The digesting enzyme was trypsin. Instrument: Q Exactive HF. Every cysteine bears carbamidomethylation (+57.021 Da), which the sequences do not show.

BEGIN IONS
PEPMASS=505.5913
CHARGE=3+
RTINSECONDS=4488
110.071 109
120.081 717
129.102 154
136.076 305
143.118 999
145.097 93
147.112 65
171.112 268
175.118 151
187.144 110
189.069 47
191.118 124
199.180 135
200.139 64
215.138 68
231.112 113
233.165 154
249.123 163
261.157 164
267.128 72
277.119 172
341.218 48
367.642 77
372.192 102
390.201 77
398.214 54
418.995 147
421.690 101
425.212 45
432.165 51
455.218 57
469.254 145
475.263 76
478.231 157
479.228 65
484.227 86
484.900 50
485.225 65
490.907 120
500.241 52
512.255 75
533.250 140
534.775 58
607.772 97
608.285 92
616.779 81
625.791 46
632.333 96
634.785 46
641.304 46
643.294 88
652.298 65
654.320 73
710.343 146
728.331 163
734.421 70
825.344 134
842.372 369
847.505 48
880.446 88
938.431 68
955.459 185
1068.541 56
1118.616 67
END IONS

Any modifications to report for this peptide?
None to report.

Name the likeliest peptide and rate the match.
GLEFLINSENHNK
How sure: 99%

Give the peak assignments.
143.118: a2; 120.081: immonium F; 842.372: y7; 171.112: b2; 955.459: y8; 277.119: EF internal; 261.157: y2; 249.123: EF-CO internal; 728.331: y6; 478.231: y8(2+); 129.102: y1-H2O; 825.344: y7-NH3; 110.071: immonium H; 372.192: LEF-H2O internal; 421.690: y7(2+); 390.201: LEF internal; 512.255: y4; 938.431: y8-NH3; 147.112: y1; 534.775: y9(2+); 1068.541: y9; 398.214: y3; 341.218: LIN internal; 641.304: y5

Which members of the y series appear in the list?
y1, y2, y3, y4, y5, y6, y7, y8 and y9.

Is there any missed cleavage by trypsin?
Missed cleavages: none.